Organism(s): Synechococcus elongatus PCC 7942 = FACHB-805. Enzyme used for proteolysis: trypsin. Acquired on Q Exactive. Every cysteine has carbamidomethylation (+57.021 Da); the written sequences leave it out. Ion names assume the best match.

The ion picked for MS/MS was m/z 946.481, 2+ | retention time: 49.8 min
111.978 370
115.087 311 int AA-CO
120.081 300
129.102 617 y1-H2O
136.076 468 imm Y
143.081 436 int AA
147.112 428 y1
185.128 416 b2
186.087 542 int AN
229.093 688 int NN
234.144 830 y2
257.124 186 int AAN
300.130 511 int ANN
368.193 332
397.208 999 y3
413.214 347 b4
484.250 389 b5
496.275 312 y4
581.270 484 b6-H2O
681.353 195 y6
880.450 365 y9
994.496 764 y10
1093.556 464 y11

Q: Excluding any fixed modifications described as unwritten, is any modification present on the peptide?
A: Negative.

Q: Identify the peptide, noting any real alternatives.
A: LANNADSLVNGAANAVYSK, 0.99

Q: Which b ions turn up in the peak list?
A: b2, b4 and b5.

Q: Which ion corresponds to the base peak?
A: The peak at m/z 397.208 belongs to y3, i.e. the last 3 residues (YSK), charge 1+.

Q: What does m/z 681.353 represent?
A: At m/z 681.353 the ion is y6, which denotes the last 6 residues (NAVYSK), charge 1+.

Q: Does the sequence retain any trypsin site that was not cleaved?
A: Zero missed sites.